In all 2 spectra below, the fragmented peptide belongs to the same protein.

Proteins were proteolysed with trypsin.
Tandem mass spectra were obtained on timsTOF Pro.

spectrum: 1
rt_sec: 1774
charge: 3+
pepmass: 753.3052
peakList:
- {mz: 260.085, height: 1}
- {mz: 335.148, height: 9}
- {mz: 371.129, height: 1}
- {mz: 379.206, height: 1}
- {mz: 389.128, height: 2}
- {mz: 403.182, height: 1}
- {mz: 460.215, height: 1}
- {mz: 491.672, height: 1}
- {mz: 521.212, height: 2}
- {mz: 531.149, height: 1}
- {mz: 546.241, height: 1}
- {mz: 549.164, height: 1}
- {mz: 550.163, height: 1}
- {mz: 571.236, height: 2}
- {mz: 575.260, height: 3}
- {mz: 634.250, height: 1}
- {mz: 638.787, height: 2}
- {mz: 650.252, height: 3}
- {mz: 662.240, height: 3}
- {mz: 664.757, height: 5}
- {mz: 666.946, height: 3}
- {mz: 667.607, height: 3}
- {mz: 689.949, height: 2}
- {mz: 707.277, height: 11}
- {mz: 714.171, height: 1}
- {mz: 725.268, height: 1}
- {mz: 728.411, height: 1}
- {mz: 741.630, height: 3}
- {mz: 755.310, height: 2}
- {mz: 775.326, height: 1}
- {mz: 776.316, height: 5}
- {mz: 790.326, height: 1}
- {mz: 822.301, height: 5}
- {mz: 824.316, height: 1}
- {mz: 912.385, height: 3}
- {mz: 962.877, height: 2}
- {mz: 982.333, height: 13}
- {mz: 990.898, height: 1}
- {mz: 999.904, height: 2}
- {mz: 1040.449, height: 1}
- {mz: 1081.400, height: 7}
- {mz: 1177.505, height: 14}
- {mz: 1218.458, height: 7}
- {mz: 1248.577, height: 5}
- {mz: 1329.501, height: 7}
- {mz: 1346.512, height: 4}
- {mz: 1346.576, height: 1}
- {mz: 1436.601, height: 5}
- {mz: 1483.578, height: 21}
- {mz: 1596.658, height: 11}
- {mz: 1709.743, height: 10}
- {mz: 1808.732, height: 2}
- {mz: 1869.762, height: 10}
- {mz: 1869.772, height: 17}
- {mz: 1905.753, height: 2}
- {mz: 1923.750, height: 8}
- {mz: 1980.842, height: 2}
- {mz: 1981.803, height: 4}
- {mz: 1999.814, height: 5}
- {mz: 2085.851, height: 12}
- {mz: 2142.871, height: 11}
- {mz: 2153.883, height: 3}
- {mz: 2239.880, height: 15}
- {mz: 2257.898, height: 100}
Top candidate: DGSEC(+57.02)LLHQHVC(+57.02)DGEADC(+57.02)R
Est. probability: 99%
Peak labels: [(2257.898, "precursor"), (1483.578, "y12"), (1869.772, "y15"), (1177.505, "b10"), (982.333, "y8"), (2085.851, "y17"), (707.277, "y6"), (2142.871, "y18"), (1596.658, "y13"), (1709.743, "y14"), (335.148, "y2"), (1923.750, "b17"), (1218.458, "y10"), (1329.501, "y11-17"), (1081.400, "y9"), (776.316, "b13(2+)"), (822.301, "y7"), (664.757, "y11-18(2+)"), (1436.601, "b12"), (1981.803, "y16-17"), (1346.512, "y11"), (666.946, "y16(3+)"), (912.385, "b8"), (662.240, "b6"), (650.252, "y5"), (521.212, "y4"), (1808.732, "b16"), (999.904, "y16(2+)"), (1905.753, "b17-18"), (638.787, "b11(2+)"), (389.128, "b4"), (1040.449, "b9"), (790.326, "y13-17(2+)"), (531.149, "b5-18"), (634.250, "a6"), (491.672, "y8(2+)"), (990.898, "y16-18(2+)"), (403.182, "int HQH"), (549.164, "b5"), (379.206, "int LHQ"), (260.085, "b3"), (775.326, "b7")]

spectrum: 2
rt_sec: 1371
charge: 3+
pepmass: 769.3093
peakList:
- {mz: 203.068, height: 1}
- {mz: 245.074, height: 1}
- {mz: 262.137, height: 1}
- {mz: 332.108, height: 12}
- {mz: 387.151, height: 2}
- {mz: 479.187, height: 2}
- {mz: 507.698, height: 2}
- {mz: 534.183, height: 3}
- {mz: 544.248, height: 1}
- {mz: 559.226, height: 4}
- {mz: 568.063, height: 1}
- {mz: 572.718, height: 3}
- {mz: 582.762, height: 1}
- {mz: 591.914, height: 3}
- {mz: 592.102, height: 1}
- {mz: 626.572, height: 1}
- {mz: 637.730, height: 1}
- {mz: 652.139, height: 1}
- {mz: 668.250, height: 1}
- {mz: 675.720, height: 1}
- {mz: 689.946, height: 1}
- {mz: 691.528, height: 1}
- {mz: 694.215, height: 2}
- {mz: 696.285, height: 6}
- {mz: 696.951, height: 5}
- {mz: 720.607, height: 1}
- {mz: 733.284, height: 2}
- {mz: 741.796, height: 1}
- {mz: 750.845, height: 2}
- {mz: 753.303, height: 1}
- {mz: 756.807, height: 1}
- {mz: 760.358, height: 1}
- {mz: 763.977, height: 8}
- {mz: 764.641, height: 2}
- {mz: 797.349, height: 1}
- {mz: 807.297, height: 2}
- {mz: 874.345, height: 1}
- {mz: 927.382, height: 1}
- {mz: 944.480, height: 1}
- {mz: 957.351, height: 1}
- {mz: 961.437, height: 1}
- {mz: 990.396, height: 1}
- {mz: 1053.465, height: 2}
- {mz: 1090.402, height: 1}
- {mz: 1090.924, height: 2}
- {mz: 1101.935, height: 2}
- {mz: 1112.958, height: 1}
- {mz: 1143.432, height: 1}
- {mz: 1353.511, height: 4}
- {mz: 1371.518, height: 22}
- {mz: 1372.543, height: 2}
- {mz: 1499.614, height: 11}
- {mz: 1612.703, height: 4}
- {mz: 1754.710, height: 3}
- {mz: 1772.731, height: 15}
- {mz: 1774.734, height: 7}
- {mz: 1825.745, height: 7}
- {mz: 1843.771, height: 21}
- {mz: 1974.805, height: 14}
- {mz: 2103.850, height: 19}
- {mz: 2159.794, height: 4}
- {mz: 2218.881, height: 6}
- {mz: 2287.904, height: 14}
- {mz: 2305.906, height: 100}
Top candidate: SDEMAC(+57.02)LKPMEGC(+57.02)THHC(+57.02)DK
Est. probability: 99%
Peak labels: [(2305.906, "precursor"), (1371.518, "y11"), (1843.771, "y15"), (2103.850, "y17"), (1772.731, "y14"), (1974.805, "y16"), (332.108, "b3"), (1499.614, "y12"), (1825.745, "y15-18"), (696.285, "y5"), (2218.881, "y18"), (1612.703, "y13"), (559.226, "y4"), (1353.511, "y11-18"), (2159.794, "b18"), (534.183, "b5"), (1754.710, "y14-18"), (507.698, "y8(2+)"), (694.215, "b6"), (807.297, "b7"), (479.187, "y7(2+)"), (203.068, "b2"), (957.351, "y7"), (1143.432, "y9"), (637.730, "y10(2+)"), (245.074, "int DE"), (874.345, "b15(2+)"), (741.796, "y12-17(2+)"), (797.349, "y6"), (262.137, "y2")]

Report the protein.
Low-density lipoprotein receptor-related protein 2 (LOC106585369, A0ABM3DW42, Salmo salar).

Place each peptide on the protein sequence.
DGSECLLHQHVCDGEADCR (36-54), SDEMACLKPMEGCTHHCDK (242-260).

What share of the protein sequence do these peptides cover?
Of 1347 residues, they cover 38 (3%).